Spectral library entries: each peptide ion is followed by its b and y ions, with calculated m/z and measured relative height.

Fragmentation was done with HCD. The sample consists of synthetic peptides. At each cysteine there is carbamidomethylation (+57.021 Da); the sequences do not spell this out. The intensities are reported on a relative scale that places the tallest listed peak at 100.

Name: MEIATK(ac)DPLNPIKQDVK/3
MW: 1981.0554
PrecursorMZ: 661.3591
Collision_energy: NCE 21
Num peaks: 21
147.11 2 y1
246.18 9 y2
261.09 45 b2
374.17 16 b3
414.25 2 y7++
445.21 8 b4
471.27 1 y8++
546.26 1 b5
576.34 14 y10++
633.86 13 y11++
716.36 2 b6
718.91 17 y12++
769.43 49 y13++
804.95 94 y14++
827.50 2 y7
831.39 4 b7
861.49 100 y15++
868.95 8 b15++
926.01 25 y16++
941.54 2 y8
1151.68 3 y10

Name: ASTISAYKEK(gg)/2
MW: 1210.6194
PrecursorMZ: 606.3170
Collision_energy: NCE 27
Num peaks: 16
159.08 2 b2
260.12 10 b3
261.16 5 y1
373.21 5 b4
390.20 5 y2
460.24 3 b5
476.76 3 y7++
527.28 3 y8++
531.28 2 b6
570.80 2 y9++
681.36 28 y4
752.39 26 y5
839.43 100 y6
951.48 3 b9
952.51 17 y7
1053.56 4 y8

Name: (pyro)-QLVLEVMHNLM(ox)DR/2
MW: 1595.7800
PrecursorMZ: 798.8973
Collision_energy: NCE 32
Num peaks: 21
175.12 60 y1
290.15 13 y2
324.19 98 b3
401.19 31 y6++
437.18 7 y3
437.28 90 b4
466.71 21 y7++
516.24 30 y8++
550.27 17 y4
566.32 100 b5
580.76 16 y9++
637.30 42 y10++
664.31 64 y5
665.39 41 b6
686.84 18 y11++
801.37 98 y6
932.41 94 y7
1031.48 68 y8
1047.53 18 b9
1160.52 45 y9
1273.60 15 y10

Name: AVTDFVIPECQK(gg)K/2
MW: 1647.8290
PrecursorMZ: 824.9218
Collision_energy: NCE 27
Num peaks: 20
147.11 1 y1
171.11 4 b2
272.16 2 b3
387.19 5 b4
389.25 4 y2
452.22 1 y6++
508.76 1 y7++
534.26 17 b5
633.32 21 b6
677.34 4 y4
739.87 1 y11++
746.41 8 b7
789.40 2 y12++
806.38 3 y5
903.44 100 y6
1016.52 28 y7
1115.59 11 y8
1262.66 4 y9
1377.68 2 y10
1478.73 2 y11

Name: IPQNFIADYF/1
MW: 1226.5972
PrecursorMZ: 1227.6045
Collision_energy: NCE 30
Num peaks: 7
211.14 10 b2
339.20 14 b3
453.25 26 b4
600.31 100 b5
713.40 30 b6
784.44 10 b7
899.46 27 b8

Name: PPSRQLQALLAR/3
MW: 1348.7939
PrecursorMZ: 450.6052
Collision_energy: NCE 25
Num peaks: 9
175.12 2 y1
340.20 1 b6++
359.24 3 y3
404.23 4 b7++
472.32 3 y4
543.36 5 y5
578.35 8 y10++
626.88 100 y11++
671.42 2 y6

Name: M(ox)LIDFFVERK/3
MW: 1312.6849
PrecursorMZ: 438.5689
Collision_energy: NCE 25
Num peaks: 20
147.11 3 y1
152.11 7 y2++
216.63 3 y3++
261.13 10 b2
266.17 19 y4++
303.21 9 y2
339.70 18 y5++
374.21 7 b3
413.23 50 y6++
432.26 48 y3
470.75 54 y7++
489.24 9 b4
527.29 100 y8++
531.32 67 y4
583.83 26 y9++
636.31 8 b5
678.39 18 y5
783.37 2 b6
825.46 7 y6
940.49 9 y7

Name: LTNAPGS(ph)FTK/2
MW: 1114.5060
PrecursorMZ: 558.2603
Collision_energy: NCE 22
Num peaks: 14
147.11 5 y1
215.14 41 b2
329.18 19 b3
358.65 3 y6++
394.17 3 y7++
400.22 39 b4
451.19 14 y8++
501.72 19 y9++
562.23 2 y4
716.30 100 y6
787.34 21 y7
901.38 54 y8
969.41 3 b9
1002.43 17 y9

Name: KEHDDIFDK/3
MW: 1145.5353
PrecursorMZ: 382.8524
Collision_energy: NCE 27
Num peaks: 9
147.11 60 y1
262.14 72 y2
313.13 37 b5++
409.21 100 y3
500.72 23 b8++
522.29 28 y4
625.26 23 b5
637.32 22 y5
738.34 24 b6

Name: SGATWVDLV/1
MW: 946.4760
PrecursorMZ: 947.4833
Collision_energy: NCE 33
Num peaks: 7
145.06 15 b2
216.10 49 b3
231.17 15 y2
317.15 100 b4
503.22 66 b5
602.29 23 b6
717.32 17 b7